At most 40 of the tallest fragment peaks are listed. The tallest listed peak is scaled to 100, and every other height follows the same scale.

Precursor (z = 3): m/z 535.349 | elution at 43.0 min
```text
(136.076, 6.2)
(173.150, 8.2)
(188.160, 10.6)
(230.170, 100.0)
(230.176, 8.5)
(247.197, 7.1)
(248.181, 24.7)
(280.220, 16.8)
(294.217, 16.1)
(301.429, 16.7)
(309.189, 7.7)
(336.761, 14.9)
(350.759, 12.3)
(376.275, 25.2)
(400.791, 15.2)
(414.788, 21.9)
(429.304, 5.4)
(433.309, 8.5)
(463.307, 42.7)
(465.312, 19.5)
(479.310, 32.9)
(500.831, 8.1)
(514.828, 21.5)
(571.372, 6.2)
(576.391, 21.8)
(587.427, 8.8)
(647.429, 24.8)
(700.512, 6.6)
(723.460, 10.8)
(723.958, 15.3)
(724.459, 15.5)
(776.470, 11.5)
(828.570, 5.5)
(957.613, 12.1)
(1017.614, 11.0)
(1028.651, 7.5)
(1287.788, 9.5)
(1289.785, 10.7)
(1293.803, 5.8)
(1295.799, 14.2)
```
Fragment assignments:
- 376.28: y1 +K[+229.1629]
- 463.31: y2 +S
- 576.39: y3 +L
- 647.43: y4 +A
- 776.47: y5 +E
- 1017.61: y7 +LQ
- 587.43: b1 +[+229.1629]-K[+229.1629]
- 294.22: b1++
- 700.51: b2 +L
- 350.76: b2++
- 828.57: b3 +Q
- 414.79: b3++
- 957.61: b4 +E
- 479.31: b4++
- 1028.65: b5 +A
- 514.83: b5++
- 571.37: b6++ +L
- 230.17: tag ion
Sequences that fit: {"[+229.1629]-K[+229.1629]LQEALSK[+229.1629]": 0.99}
Calculated mass: 1603.0277 Da | Explained intensity: 60% | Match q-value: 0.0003 | Source protein: SECIS binding protein 2-like (Secisbp2l, A2AQE2) | Organism: Mus musculus | Residues whose order the peaks leave open: none

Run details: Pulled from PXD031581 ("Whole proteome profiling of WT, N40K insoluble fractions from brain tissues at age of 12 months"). Sample source (organism): Mus musculus. The sample: run type: fraction series; material: hippocampus; time: 12 months of age; extract: RIPA-insoluble fraction (8 M urea, 2% SDS); tmt mix: wild type and N40K transgenic; fraction: 29. Protease: trypsin. Spectra were recorded on Q Exactive HF using HCD fragmentation.